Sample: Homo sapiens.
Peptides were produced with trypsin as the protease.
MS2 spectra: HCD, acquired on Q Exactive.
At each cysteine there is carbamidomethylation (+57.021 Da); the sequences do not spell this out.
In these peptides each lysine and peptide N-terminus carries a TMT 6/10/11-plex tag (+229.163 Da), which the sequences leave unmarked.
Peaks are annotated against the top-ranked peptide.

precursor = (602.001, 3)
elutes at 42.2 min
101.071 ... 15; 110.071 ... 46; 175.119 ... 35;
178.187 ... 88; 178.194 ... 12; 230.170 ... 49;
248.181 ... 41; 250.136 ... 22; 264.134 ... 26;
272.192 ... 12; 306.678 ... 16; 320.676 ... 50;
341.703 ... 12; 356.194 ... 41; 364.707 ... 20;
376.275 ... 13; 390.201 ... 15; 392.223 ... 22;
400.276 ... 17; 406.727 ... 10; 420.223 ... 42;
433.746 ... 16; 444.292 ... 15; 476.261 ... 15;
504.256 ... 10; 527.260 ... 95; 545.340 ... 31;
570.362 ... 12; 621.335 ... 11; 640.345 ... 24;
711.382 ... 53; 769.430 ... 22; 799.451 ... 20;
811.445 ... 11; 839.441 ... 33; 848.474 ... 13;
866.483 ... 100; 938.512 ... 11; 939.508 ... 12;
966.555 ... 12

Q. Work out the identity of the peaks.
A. [(175.119, "y1 +R"), (444.292, "y4 +VVA"), (545.340, "y5 +T"), (341.703, "y6^2 +H"), (769.430, "y7 +S"), (866.483, "y8 +P"), (433.746, "y8^2"), (390.201, "b1 +C"), (527.260, "b2 +H"), (264.134, "b2^2"), (640.345, "b3 +L"), (320.676, "b3^2"), (711.382, "b4 +A"), (356.194, "b4^2"), (839.441, "b5 +Q"), (420.223, "b5^2"), (938.512, "b6 +V"), (848.474, "y8-H2O"), (811.445, "a5"), (621.335, "int PSHTVV"), (101.071, "immonium Q"), (110.071, "immonium H"), (230.170, "intact tag"), (939.508, "b6 isotope")]

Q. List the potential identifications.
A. CHLAQVPSHTVVAR
Posterior probability: 99%

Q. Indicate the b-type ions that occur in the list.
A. b1, b2, b3, b4, b5 and b6.

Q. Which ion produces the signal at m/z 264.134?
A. That peak, m/z 264.134, is b2^2: the first 2 residues (CH), charge 2+.